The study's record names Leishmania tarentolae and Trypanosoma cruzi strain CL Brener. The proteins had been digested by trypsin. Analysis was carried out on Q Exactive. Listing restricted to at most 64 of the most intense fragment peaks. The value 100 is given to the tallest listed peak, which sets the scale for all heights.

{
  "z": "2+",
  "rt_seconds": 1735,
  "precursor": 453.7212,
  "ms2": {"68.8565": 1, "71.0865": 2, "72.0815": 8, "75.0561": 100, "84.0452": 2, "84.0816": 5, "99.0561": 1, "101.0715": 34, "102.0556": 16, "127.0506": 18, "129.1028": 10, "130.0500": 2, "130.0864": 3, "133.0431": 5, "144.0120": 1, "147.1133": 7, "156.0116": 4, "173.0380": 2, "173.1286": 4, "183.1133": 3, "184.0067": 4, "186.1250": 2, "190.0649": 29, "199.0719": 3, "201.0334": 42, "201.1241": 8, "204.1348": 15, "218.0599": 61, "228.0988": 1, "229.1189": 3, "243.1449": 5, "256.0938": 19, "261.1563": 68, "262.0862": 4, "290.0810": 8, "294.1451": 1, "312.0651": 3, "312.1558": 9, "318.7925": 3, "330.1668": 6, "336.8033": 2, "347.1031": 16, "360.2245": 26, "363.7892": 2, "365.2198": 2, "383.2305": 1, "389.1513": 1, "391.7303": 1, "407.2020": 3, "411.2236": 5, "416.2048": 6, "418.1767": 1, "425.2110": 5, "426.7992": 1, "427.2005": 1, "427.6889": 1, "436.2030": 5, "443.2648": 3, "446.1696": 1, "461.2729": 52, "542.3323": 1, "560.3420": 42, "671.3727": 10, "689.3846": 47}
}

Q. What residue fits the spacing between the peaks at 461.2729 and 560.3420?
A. The peaks are 99.0691 apart, matching valine (V) with residue mass 99.0684.

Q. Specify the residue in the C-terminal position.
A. K (lysine).

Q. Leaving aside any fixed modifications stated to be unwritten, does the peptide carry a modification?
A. Yes. To be listed: carbamidomethylation on C2.

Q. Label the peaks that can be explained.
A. y1 +K at 147.1133, y2 +G at 204.1348, y3 +G at 261.1563, y4 +V at 360.2245, y5 +T at 461.2729, y6 +V at 560.3420, y7 +E at 689.3846, y8^2+ +C[+57.0215] at 425.2110, b2 +GC[+57.0215] at 218.0599, b3 +E at 347.1031, b4 +V at 446.1696, y1-H2O at 129.1028, y1-NH3 at 130.0864, y2-H2O at 186.1250, y3-H2O at 243.1449, y5-H2O at 443.2648, y6-H2O at 542.3323, y7-H2O at 671.3727, y8-H2O^2+ at 416.2048, a2 at 190.0649, a4 at 418.1767, int VT-CO at 173.1286, int VT-H2O at 183.1133, int VT at 201.1241, int EV at 229.1189, int C[+57.0215]E-CO at 262.0862, int C[+57.0215]E at 290.0810, int EVT-H2O at 312.1558, int EVT at 330.1668, int C[+57.0215]EV at 389.1513, V immonium at 72.0815, E-H2O immonium at 84.0452, K-NH3 immonium at 84.0816, E immonium at 102.0556, C(cam) immonium at 133.0431

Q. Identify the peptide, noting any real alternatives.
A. GC[+57.0215]EVTVGGK
Probability correct: 99%

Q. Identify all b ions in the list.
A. b2, b3 and b4.